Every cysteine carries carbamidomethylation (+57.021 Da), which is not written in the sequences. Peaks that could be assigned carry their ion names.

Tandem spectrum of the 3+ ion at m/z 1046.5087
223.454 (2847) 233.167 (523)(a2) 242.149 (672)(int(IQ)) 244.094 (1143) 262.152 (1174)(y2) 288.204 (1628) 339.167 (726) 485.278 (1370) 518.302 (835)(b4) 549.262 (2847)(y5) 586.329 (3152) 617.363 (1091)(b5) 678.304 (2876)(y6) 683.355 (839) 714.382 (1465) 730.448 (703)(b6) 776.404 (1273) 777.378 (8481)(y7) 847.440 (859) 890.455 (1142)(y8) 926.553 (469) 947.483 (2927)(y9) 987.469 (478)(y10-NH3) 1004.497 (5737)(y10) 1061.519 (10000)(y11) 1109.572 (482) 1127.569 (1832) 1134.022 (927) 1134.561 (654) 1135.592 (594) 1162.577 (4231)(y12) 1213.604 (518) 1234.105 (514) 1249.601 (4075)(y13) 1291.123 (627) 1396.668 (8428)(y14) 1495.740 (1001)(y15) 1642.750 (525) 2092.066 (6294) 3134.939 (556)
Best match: IFKEVIQNYGDDGYVFSTGGGIVESAESR - 99%
Modifications: none; Formula: C139H209N35O48; Calculated monoisotopic mass: 3136.4989 Da; Share of listed intensity explained: 66%; Backbone bonds with an ion: 15 of 28; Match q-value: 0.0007; Protein: Pentafunctional AROM polypeptide (ARO1, P08566); Species: Saccharomyces cerevisiae

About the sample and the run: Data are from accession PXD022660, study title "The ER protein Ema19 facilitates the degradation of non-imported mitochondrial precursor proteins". Species in the dataset: Chlamydomonas reinhardtii and Saccharomyces cerevisiae. Experimental condition: material: cell lysate; medium: full medium with 2% glucose; extract: GFP-Trap co-immunoprecipitation, on-bead tryptic digest. The enzyme used for digestion was trypsin. The experiment used Q Exactive HF as its mass spectrometer. Note that fragments of known charge are reported as if singly charged.